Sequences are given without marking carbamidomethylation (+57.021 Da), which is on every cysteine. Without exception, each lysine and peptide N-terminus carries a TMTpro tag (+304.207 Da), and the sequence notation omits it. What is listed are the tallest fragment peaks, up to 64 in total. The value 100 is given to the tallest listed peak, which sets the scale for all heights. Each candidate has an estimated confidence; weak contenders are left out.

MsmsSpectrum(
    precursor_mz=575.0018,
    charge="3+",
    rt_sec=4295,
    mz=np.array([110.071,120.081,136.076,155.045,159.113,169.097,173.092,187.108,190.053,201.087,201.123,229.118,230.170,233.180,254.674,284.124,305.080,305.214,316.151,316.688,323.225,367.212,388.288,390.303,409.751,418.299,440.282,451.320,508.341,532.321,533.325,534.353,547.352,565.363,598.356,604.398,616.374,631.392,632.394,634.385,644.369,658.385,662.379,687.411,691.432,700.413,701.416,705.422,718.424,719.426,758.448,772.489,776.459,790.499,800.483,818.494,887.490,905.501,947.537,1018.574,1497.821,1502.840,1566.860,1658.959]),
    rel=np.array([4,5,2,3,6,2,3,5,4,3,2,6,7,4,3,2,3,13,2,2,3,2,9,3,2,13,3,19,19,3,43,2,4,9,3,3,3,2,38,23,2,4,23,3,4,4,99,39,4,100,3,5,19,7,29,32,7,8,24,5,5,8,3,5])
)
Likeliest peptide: IDVSVEAAS(-18.01)GGK (confidence 90%)
Modified residues: dehydration on S9; Molecular formula: C63[13C]14H129N15[15N]4O24; Theoretical neutral mass: 1721.9809 Da; Precursor error: +1.6 ppm; Matched intensity: 82%; Cleavages seen: 11 of 11; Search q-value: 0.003; Protein: Dihydrolipoyl dehydrogenase, mitochondrial (Dld, Q6P6R2); Observed mass: 1721.984 Da
Explained peaks: 159.11: internal-VS-CO, 169.10: internal-VS-H2O, 173.09: internal-EA-CO, 187.11: internal-VS, 201.09: internal-EA, 201.12: internal-VE-CO, 229.12: internal-VE, 254.67: y2++, 305.21: cleaved tag, 316.15: internal-SVE, 390.30: a1, 418.30: b1, 451.32: y1, 508.34: y2, 533.33: b2, 547.35: y3-H2O, 565.36: y3, 604.40: a3, 616.37: y4-H2O, 632.39: b3, 634.39: y4, 687.41: y5-H2O, 691.43: a4, 701.42: b4-H2O, 705.42: y5, 719.43: b4, 758.45: y6-H2O, 776.46: y6, 790.50: a5, 800.48: b5-H2O, 818.49: b5, 887.49: y7-H2O, 905.50: y7, 947.54: b6, 1018.57: b7

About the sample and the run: Species of origin: Rattus norvegicus. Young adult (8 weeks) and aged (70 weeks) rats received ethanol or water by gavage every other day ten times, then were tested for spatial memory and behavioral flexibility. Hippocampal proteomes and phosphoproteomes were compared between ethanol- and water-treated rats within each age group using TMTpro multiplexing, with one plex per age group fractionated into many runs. Recorded for this sample: material: hippocampus; time: young adult (8 weeks old at start); tmt mix: ethanol gavage and water gavage rats; fraction: 1. Proteins were subjected to digestion with trypsin. Instrument: Q Exactive HF.